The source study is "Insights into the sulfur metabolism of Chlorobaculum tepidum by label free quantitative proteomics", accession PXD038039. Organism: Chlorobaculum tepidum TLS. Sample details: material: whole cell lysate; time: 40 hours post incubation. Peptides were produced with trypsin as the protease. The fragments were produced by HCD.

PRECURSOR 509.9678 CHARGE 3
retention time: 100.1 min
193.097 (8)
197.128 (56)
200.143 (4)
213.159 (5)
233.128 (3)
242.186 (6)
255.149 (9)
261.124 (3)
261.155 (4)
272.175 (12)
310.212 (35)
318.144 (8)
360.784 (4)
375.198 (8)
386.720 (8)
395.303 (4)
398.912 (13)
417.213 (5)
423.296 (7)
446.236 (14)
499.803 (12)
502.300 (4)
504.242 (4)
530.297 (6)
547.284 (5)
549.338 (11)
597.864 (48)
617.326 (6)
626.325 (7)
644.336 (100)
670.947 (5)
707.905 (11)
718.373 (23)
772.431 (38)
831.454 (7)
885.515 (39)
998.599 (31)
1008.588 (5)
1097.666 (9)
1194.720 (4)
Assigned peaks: 261.16 -> y3 +GGK | 375.20 -> y5 +GG | 446.24 -> y6 +A | 547.28 -> y7 +T | 644.34 -> y8 +P | 772.43 -> y9 +K | 386.72 -> y9++ | 885.52 -> y10 +I | 998.60 -> y11 +I | 499.80 -> y11++ | 1097.67 -> y12 +V | 549.34 -> y12++ | 1194.72 -> y13 +P | 597.86 -> y13++ | 398.91 -> y13+++ | 707.91 -> y15++ +GY | 530.30 -> b5 | 626.33 -> y8-H2O | 502.30 -> a5 | 197.13 -> int(PV) | 213.16 -> int(VI) | 233.13 -> int(YP-CO) | 242.19 -> int(IK) | 261.12 -> int(YP) | 310.21 -> int(PVI) | 318.14 -> int(GYP) | 417.21 -> int(GYPV) | 423.30 -> int(PVII)
Match: IGYPVIIKPTAGGGGK
Chance of being right: 99%
Lower-ranked matches: nothing close
Modified residues: none
Formula: C71H118N18O19
Theoretical neutral mass: 1526.8821 Da
Explained intensity: 85%
Backbone bonds with an ion: 11 of 15
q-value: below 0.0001
Protein match: Biotin carboxylase (accC, Q8KG13)
Neutral mass: 1526.882 Da